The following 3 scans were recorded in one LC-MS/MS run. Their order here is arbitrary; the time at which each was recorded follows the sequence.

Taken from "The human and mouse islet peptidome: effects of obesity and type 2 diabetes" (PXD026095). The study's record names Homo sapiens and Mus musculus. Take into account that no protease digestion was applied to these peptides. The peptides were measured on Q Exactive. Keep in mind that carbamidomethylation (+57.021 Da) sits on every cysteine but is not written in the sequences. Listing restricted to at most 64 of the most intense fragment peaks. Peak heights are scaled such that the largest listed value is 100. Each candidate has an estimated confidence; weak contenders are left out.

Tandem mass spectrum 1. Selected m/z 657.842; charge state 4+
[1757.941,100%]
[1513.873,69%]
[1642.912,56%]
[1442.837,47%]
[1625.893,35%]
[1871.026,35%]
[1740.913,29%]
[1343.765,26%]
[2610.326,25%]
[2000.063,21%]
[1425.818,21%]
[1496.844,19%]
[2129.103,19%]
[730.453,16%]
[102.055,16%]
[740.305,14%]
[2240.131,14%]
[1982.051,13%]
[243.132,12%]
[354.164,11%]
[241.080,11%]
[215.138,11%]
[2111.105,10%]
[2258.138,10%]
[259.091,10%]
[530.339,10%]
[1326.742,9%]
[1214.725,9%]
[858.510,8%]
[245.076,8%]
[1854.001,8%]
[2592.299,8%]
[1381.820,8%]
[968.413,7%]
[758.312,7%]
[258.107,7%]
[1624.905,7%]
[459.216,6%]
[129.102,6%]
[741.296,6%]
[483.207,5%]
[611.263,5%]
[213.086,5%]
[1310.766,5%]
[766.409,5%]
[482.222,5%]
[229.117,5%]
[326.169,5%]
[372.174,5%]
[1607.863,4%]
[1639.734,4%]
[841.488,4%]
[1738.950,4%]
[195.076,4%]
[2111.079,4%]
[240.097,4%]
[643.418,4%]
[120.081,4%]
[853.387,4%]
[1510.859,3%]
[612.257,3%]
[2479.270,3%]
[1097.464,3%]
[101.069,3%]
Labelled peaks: 1757.94 is y15, 1513.87 is y13, 1642.91 is y14, 1442.84 is y12, 1625.89 is y14-17, 1871.03 is y16, 1740.91 is y15-17, 1343.77 is y11, 2000.06 is y17, 1425.82 is y12-17, 1496.84 is y13-17, 2129.10 is y18, 730.45 is y6, 102.06 is immonium E, 740.31 is b6-18, 2240.13 is y19-18, 1982.05 is y17-18, 243.13 is internal EL, 354.16 is b3-17, 241.08 is b2-17, 215.14 is internal EL-28, 2111.11 is y18-18, 2258.14 is y19, 259.09 is internal EE, 530.34 is y4, 1326.74 is y11-17, 1214.73 is y10, 858.51 is y7, 245.08 is internal DE, 1854.00 is y16-17, 968.41 is b8-18, 758.31 is b6, 258.11 is b2, 1624.91 is y14-18, 741.30 is b6-17, 483.21 is b4-17, 611.26 is b5-18, 482.22 is b4-18, 229.12 is internal LD, 372.17 is internal ELE, 1639.73 is b14-18, 841.49 is y7-17, 240.10 is b2-18, 643.42 is y5, 853.39 is b7-18, 2479.27 is b21-17, 1097.46 is b9-18, 101.07 is a1
Proposed peptides:
1. QELEEELDEAVERSLQSILRKN (99%)
Recorded at 73.4 min

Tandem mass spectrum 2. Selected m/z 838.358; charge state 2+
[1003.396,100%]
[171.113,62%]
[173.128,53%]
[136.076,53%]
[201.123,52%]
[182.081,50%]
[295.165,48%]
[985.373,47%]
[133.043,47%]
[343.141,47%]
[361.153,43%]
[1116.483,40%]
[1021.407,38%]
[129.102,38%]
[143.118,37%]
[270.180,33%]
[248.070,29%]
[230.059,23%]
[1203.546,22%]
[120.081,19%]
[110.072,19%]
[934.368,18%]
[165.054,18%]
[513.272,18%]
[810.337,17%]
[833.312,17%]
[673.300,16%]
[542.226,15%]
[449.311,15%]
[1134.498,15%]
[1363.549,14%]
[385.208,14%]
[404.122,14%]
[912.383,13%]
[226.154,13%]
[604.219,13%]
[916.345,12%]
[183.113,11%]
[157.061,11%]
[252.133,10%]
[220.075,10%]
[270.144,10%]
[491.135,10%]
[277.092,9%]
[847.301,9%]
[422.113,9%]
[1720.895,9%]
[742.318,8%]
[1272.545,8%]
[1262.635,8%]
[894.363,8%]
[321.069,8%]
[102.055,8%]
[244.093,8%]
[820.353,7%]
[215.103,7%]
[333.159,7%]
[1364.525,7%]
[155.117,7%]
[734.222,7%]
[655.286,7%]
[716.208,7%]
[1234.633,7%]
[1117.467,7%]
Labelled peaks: 1003.40 is b9-18, 171.11 is b2, 173.13 is internal SI-28, 136.08 is immonium Y, 201.12 is internal SI, 182.08 is y1, 295.17 is y2, 133.04 is immonium C(cam), 343.14 is internal SIC-18, 361.15 is internal SIC, 1116.48 is b10-18, 1021.41 is b9, 143.12 is a2, 270.18 is b3, 248.07 is internal CS, 230.06 is internal CS-18, 934.37 is b8, 513.27 is b5, 833.31 is b7, 673.30 is b6, 542.23 is y4, 1134.50 is b10, 1363.55 is b12-18, 385.21 is b4, 404.12 is internal DQC, 183.11 is internal SI-18, 220.08 is internal CS-28, 422.11 is internal CCT, 321.07 is internal CC, 244.09 is internal DQ, 215.10 is internal VD, 1364.53 is b12-17, 655.29 is b6-18, 1117.47 is b10-17
Proposed peptides:
1. GIVDQCCTSICSLY (99%)
Recorded at 60.1 min

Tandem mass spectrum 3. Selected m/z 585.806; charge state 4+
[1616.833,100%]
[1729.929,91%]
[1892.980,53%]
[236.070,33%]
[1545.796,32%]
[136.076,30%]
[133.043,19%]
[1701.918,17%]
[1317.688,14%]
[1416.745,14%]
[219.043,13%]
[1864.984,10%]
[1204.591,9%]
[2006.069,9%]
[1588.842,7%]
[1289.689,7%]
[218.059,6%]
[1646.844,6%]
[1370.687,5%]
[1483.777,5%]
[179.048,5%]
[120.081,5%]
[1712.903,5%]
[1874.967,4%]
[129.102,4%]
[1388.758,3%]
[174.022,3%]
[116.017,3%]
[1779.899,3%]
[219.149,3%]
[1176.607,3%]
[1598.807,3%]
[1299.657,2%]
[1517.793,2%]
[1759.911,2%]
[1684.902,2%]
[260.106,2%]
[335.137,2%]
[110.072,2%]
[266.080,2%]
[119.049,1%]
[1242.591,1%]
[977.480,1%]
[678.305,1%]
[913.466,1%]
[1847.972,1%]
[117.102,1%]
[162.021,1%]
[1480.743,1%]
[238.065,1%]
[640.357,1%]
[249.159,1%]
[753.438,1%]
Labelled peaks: 1616.83 is b14, 1729.93 is b15, 1892.98 is b16, 236.07 is y2, 1545.80 is b13, 136.08 is immonium Y, 133.04 is immonium C(cam), 1701.92 is a15, 1317.69 is b11, 1416.75 is b12, 1864.98 is a16, 1204.59 is b10, 2006.07 is b17, 1588.84 is a14, 1289.69 is a11, 218.06 is y2-18, 120.08 is immonium F, 1712.90 is b15-17, 1874.97 is b16-18, 1388.76 is a12, 219.15 is a2, 1176.61 is a10, 1598.81 is b14-18, 1299.66 is b11-18, 1517.79 is a13, 260.11 is internal VC, 335.14 is y3, 110.07 is immonium H, 913.47 is b7, 640.36 is b5, 753.44 is b6
Proposed peptides:
1. FVKQHLCGPHLVEALYLVCG (99%)
Recorded at 55.4 min